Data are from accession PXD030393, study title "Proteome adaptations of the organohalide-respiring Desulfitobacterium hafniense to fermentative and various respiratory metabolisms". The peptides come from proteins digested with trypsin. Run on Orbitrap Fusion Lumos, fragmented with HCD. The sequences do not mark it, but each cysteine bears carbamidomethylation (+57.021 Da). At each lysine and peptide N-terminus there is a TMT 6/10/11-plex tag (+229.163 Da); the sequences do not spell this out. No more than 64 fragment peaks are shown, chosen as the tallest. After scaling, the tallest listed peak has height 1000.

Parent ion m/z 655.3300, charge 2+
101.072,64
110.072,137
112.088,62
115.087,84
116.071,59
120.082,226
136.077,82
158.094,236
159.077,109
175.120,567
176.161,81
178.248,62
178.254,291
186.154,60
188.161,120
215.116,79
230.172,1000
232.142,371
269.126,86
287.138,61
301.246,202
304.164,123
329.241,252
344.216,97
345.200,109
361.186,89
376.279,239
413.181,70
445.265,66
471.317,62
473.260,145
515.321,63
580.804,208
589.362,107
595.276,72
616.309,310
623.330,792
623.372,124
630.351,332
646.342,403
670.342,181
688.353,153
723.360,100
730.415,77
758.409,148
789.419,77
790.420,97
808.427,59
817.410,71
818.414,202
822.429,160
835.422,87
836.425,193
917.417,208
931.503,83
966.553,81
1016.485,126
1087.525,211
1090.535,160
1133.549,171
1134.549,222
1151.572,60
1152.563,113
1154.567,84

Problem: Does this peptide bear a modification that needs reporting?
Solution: Yes, it carries oxidation on M5.

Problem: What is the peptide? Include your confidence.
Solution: VWDQM[+15.9949]TER [0.99]

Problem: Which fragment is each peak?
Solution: 101.072 (imm Q), 112.088 (imm R-NH3), 158.094 (y1-NH3), 175.120 (y1), 230.172 (whole tag), 287.138 (y2-NH3), 301.246 (a1), 304.164 (y2), 329.241 (b1), 515.321 (b2), 616.309 (y5-CH4SO), 623.330 (p-CH4SO²⁺), 630.351 (b3), 730.415 (a4), 758.409 (b4), 917.417 (y7-CH4SO)

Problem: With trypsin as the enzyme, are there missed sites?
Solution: There are none.